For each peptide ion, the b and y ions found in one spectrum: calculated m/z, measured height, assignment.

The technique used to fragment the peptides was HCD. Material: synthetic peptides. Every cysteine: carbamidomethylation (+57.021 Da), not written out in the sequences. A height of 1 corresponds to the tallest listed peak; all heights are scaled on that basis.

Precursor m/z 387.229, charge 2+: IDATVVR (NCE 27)
	175.119|0.110 y1
	229.118|0.270 b2
	274.187|0.040 y2
	300.155|0.020 b3
	373.256|0.100 y3
	474.303|0.180 y4
	545.341|0.720 y5
	660.367|1.000 y6

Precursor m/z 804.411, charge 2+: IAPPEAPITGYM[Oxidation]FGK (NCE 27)
	579.314|0.010 b6
	663.824|0.050 y12²⁺
	712.350|1.000 y13²⁺
	747.869|0.010 y14²⁺
	1029.507|0.040 y9
	1326.640|0.030 y12

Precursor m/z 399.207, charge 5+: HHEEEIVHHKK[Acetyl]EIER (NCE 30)
	138.066|0.020 b2²⁺
	175.119|0.670 y1
	267.109|0.160 b4²⁺
	275.125|0.390 b2
	304.162|1.000 y2
	331.630|0.070 b5²⁺
	358.701|0.110 y5²⁺
	404.168|0.040 b3
	417.246|0.730 y3
	426.211|0.190 b10³⁺
	506.236|0.080 b8²⁺
	533.210|0.070 b4
	546.288|0.370 y4
	638.813|0.200 b10²⁺
	662.253|0.160 b5
	716.394|0.370 y5
	775.337|0.100 b6
	874.405|0.110 b7
	1011.464|0.040 b8

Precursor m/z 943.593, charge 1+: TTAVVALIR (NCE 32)
	175.119|1.000 y1
	274.140|0.200 b3
	288.203|0.130 y2
	373.208|0.520 b4
	472.277|0.250 b5
	543.314|0.480 b6
	656.398|0.280 b7

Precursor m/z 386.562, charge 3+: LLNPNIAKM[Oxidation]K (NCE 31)
	147.113|0.110 y1
	227.175|0.170 b2
	294.148|0.210 y2
	303.686|0.010 y5²⁺
	341.218|0.060 b3
	360.707|0.070 y6²⁺
	409.234|1.000 y7²⁺
	422.243|0.100 y3
	466.255|0.130 y8²⁺
	493.280|0.340 y4
	606.364|0.220 y5
	720.407|0.200 y6
	736.435|0.020 b7
	817.460|0.340 y7

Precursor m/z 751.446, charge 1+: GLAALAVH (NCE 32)
	156.077|1.000 y1
	171.113|0.060 b2
	242.150|0.430 b3
	255.145|0.760 y2
	313.187|0.600 b4
	326.182|0.240 y3
	426.271|0.550 b5
	439.266|0.210 y4
	497.308|0.730 b6
	510.303|0.070 y5
	581.341|0.090 y6
	596.377|0.190 b7

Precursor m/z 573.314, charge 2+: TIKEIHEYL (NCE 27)
	132.102|0.110 y1
	215.139|0.290 b2
	295.165|0.320 y2
	361.713|0.190 b6²⁺
	424.208|0.040 y3
	426.235|0.690 b7²⁺
	466.248|0.500 y7²⁺
	472.277|0.100 b4
	507.766|0.420 b8²⁺
	522.790|0.080 y8²⁺
	561.267|0.210 y4
	585.361|0.080 b5
	674.351|0.110 y5
	722.420|0.220 b6
	803.393|0.200 y6
	851.462|0.310 b7
	931.488|1.000 y7
	1014.525|0.040 b8
	1044.572|0.020 y8

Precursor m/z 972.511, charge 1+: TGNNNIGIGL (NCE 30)
	273.119|0.162 b3
	387.162|0.368 b4
	501.205|0.294 b5
	614.289|1.000 b6
	671.311|0.309 b7
	784.395|0.471 b8
	841.416|0.118 b9

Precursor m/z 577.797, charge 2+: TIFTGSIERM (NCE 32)
	150.058|0.070 y1
	215.139|0.280 b2
	306.159|0.040 y2
	362.207|0.030 b3
	435.202|0.030 y3
	548.286|0.040 y4
	635.318|0.090 y5
	692.340|0.460 y6
	793.387|0.450 y7
	940.456|1.000 y8